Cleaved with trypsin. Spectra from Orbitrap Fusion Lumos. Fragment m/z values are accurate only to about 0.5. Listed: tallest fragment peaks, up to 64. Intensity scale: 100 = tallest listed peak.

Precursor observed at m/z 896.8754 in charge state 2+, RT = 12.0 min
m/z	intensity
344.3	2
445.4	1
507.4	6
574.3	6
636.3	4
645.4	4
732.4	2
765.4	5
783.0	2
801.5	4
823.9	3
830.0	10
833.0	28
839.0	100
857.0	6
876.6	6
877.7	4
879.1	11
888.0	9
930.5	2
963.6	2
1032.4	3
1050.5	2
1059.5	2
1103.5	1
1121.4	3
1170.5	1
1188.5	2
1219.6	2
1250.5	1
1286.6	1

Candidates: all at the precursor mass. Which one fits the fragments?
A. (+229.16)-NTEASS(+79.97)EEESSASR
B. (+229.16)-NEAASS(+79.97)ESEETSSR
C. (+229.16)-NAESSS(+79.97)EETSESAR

A fits best.

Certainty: strong
What each peak is:
b1: 344.3
b2: 445.4
y5: 507.4
b3: 574.3
y6: 636.3
b4: 645.4
b5: 732.4
y7: 765.4
b6-H3PO4: 801.5
precursor-H2O++: 888.0
b7-H3PO4: 930.5
y9-H3PO4: 963.6
y10-H3PO4: 1050.5
b8-H3PO4: 1059.5
y11-H3PO4: 1121.4
b9-H3PO4: 1188.5
y12-H3PO4: 1250.5
b9: 1286.6